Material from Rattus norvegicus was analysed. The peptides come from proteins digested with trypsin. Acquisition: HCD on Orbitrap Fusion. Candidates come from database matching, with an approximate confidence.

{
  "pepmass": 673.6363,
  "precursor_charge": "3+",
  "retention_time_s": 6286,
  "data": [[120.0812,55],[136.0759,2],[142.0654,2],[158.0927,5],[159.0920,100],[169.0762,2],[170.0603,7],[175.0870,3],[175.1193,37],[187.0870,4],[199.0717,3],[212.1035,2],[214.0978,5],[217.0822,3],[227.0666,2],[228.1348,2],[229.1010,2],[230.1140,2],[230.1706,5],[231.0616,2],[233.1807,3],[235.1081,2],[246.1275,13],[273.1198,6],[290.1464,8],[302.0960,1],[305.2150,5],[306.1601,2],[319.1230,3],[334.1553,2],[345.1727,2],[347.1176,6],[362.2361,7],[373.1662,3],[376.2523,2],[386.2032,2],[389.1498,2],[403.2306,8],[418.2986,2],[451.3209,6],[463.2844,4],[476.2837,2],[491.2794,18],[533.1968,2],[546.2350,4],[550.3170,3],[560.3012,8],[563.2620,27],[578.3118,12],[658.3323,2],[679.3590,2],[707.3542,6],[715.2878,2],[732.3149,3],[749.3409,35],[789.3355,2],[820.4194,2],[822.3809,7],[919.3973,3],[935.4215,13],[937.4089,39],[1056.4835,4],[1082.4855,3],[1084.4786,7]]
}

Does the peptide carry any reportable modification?
Yes. To be listed: a TMTpro tag on the N-terminus and carbamidomethylation on C10.

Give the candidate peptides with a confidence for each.
(tmtpro)-GESEDDFWWC(cam)IDR
ID confidence: high, 99%

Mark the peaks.
120.0812 imm(F)
158.0927 y1-NH3
159.0920 imm(W)
175.1193 y1
199.0717 ES-H2O internal
217.0822 ES internal
231.0616 DD internal
273.1198 y2-NH3
290.1464 y2
305.2150 whole tag
306.1601 FW-CO internal
319.1230 WC(cam)-CO internal
334.1553 FW internal
345.1727 WW-CO internal
347.1176 WC(cam) internal
362.2361 b1
373.1662 WW internal
386.2032 y3-NH3
389.1498 C(cam)ID internal
403.2306 y3
463.2844 a2
491.2794 b2
533.1968 WWC(cam) internal
546.2350 y4-NH3
550.3170 a3
560.3012 b3-H2O
563.2620 y4
578.3118 b3
679.3590 a4
707.3542 b4
732.3149 y5-NH3
749.3409 y5
822.3809 b5
919.3973 b6-H2O
935.4215 y6
937.4089 b6
1056.4835 a7
1082.4855 y7
1084.4786 b7

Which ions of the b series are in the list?
b1, b2, b3, b4, b5, b6 and b7.

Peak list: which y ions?
y1, y2, y3, y4, y5, y6 and y7.